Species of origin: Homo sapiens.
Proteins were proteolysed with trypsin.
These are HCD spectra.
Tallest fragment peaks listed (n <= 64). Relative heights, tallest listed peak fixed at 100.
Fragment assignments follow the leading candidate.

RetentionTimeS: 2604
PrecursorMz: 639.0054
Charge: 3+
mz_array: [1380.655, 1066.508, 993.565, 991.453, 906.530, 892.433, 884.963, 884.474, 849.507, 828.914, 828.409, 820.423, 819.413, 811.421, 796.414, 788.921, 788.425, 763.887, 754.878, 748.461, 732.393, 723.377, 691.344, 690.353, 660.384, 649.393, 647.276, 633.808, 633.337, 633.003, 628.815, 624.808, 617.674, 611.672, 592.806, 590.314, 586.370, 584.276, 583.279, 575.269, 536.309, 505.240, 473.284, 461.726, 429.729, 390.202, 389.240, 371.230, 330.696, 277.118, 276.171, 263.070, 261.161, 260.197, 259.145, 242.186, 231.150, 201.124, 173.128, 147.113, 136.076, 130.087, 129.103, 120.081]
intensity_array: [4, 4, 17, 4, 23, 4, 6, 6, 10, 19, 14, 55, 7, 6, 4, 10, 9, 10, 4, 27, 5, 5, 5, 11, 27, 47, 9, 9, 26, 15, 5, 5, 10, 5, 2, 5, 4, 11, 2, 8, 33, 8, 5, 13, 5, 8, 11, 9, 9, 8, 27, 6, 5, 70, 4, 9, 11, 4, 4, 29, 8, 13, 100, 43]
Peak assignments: 147.113 (y1), 260.197 (y2), 389.240 (y3), 536.309 (y4), 649.393 (y5), 748.461 (y6), 849.507 (y7), 906.530 (y8), 993.565 (y9), 820.423 (y14^2), 884.474 (y15^2), 276.171 (b2), 660.384 (b5), 330.696 (b5^2), 461.726 (b7^2), 505.240 (b8^2), 1066.508 (b9), 584.276 (b10^2), 633.808 (b11^2), 690.353 (b12^2), 763.887 (b13^2), 828.409 (b14^2), 129.103 (y1-18), 130.087 (y1-17), 242.186 (y2-18), 371.230 (y3-18), 788.425 (y14-64^2), 811.421 (y14-18^2), 259.145 (b2-17), 575.269 (b10-18^2), 624.808 (b11-18^2), 754.878 (b13-18^2), 819.413 (b14-18^2), 617.674 (parent-64^3), 633.003 (parent-18^3), 633.337 (parent-17^3), 173.128 (internal-TV-28), 201.124 (internal-TV), 261.161 (internal-LF), 263.070 (internal-DM(ox)), 277.118 (internal-FE), 390.202 (internal-LFE), 120.081 (F immonium), 788.921 (y14-64^2 isotope), 828.914 (b14^2 isotope)
Possible peptides:
#1 FKIRDM(ox)DSGTVLFEIK 99%
Precursor mass error: +1.2 ppm; Taxon: Homo sapiens; Observed mass: 1913.994 Da